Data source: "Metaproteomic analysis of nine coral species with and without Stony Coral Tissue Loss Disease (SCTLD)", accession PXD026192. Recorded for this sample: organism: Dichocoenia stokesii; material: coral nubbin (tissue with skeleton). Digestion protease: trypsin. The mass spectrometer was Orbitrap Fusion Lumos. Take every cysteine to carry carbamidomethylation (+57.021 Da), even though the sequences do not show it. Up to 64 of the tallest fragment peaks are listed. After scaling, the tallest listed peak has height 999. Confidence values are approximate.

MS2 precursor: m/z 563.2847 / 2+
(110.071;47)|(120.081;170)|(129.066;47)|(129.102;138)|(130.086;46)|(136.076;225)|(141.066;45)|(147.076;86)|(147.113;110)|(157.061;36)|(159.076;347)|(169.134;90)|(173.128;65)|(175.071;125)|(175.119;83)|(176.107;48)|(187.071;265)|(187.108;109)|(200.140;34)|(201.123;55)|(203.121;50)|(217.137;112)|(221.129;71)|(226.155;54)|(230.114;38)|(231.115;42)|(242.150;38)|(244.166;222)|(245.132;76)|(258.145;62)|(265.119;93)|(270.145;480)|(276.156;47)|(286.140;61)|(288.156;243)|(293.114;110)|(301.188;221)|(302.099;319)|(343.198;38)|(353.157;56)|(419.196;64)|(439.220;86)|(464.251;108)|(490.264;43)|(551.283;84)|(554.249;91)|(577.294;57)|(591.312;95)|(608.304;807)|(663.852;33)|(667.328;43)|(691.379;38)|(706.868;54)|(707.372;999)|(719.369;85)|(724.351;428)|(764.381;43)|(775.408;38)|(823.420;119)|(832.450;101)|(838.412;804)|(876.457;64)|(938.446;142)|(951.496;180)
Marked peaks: 129.10 [y1-H2O] | 130.09 [y1-NH3] | 136.08 [imm Y] | 147.08 [a2] | 147.11 [y1] | 157.06 [b2-H2O] | 173.13 [int. SI-CO] | 175.07 [b2] | 201.12 [int. SI] | 203.12 [int. MV-CO] | 217.14 [int. IM-CO] | 226.16 [y2-H2O] | 231.12 [int. MV] | 244.17 [y2] | 245.13 [int. IM] | 270.15 [b3-H2O] | 288.16 [b3] | 301.19 [y3] | 419.20 [b4] | 464.25 [y4] | 551.28 [y5] | 608.30 [y6] | 707.37 [y7] | 838.41 [y8] | 951.50 [y9]
Sequence: SSIMVGSYGPK - low; else SSLMVGSYGPK - low
Precursor neutral mass: 1124.555 Da